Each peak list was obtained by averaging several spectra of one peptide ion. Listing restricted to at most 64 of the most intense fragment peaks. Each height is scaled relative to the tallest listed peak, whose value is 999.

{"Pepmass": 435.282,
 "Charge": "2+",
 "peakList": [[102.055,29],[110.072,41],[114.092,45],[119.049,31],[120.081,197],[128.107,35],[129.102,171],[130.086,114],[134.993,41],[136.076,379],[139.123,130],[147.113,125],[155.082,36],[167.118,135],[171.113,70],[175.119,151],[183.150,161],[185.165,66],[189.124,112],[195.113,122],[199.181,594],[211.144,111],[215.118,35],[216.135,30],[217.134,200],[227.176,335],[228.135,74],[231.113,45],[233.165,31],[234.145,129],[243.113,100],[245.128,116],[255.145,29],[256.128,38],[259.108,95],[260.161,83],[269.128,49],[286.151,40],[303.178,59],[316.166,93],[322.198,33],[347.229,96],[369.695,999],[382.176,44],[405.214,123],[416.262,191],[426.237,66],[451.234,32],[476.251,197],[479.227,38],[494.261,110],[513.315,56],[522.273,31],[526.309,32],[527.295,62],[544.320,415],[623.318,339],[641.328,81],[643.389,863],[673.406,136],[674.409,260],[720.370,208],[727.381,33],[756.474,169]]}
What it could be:
1. LLVQIQR (prob. 99%)
Modifications: none | Elemental formula: C39H72N12O10 | Calculated monoisotopic mass: 868.5494 Da | Matched intensity: 32% | Cleavages seen: 6 of 6
Fragment matches: y1 (175.119), a2 (199.181), b2 (227.176), y2-NH3 (286.151), y2 (303.178), y5^2 (322.198), y3 (416.262), y4-H2O (526.309), y4-NH3 (527.295), y4 (544.320), y5 (643.389), y6 (756.474)

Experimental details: The sample derives from Escherichia coli. MS/MS fragmentation: HCD.